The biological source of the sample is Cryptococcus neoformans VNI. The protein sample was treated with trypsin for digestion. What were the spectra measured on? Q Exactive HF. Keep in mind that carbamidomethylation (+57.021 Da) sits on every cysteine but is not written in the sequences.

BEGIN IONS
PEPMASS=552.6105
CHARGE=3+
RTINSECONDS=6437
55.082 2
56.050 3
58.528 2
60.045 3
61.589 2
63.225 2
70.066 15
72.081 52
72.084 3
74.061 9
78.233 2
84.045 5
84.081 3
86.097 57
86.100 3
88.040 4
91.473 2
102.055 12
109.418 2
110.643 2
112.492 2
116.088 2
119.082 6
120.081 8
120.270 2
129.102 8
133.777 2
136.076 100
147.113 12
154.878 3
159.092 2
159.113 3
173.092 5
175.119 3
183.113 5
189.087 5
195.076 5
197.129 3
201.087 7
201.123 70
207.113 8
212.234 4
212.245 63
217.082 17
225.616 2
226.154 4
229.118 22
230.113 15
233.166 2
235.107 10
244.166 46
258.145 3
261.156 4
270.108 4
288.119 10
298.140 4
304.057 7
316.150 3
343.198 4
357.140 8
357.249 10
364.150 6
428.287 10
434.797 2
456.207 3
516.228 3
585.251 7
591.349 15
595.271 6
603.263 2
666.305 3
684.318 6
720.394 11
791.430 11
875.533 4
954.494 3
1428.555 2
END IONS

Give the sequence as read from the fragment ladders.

Neutral precursor mass: 1654.810 Da, from m/z 552.6105 at charge 3+.

Take water plus a proton (19.018) as the start and read the y series from the C-terminus:
y1 147.113: +128.095 = K
y2 244.166: +97.053 = P
y3 357.249: +113.083 = L/I
y4 428.287: +71.038 = A
y5 591.349: +163.062 = Y
y6 720.394: +129.045 = E
y7 791.430: +71.036 = A
y8 954.494: +163.064 = Y
Gap between the last y ion and the whole peptide (MH+): 701.32 = a stretch that the mass alone does not identify

b ladder, read from the N-terminal end, beginning with a proton (1.007):
b2 229.118: +228.111 = a gap that could be D + L/I, or E + V, or M + P
b3 316.150: +87.032 = S
b5 516.228: +200.078 = a gap that could be A + E
b6 603.263: +87.035 = S

Joining the ladders at b 603.263 and y 954.494: 99.07 = V

Sequence with mass gaps: <gap 228.111>S<gap 200.078>SVYAEYALPK. I and L are not distinguished.

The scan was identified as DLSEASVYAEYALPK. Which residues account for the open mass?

Gap 228.111 -> DL (228.111)
Gap 200.078 -> EA (200.080)
Peptide mass: 1654.809 Da (calculated).

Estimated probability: 99%
Assignments:
136.08: imm. Y
201.12: a2
86.10: imm. L/I
72.08: imm. V
244.17: y2
229.12: b2
217.08: int. SE
70.07: imm. P
591.35: y5
147.11: y1
102.06: imm. E
720.39: y6
791.43: y7
428.29: y4
235.11: int. YA
288.12: int. SEA
357.25: y3
74.06: y1 2+
129.10: y1-H2O
207.11: int. YA-CO
585.25: b6-H2O
201.09: int. EA
364.15: int. YAE
684.32: b7-H2O
189.09: int. SE-CO
84.05: imm. E-H2O
173.09: int. EA-CO
88.04: a1
270.11: int. SEA-H2O
298.14: b3-H2O
226.15: y2-H2O
84.08: imm. K-NH3
316.15: b3
954.49: y8
60.05: imm. S
258.15: int. ASV
516.23: b5
603.26: b6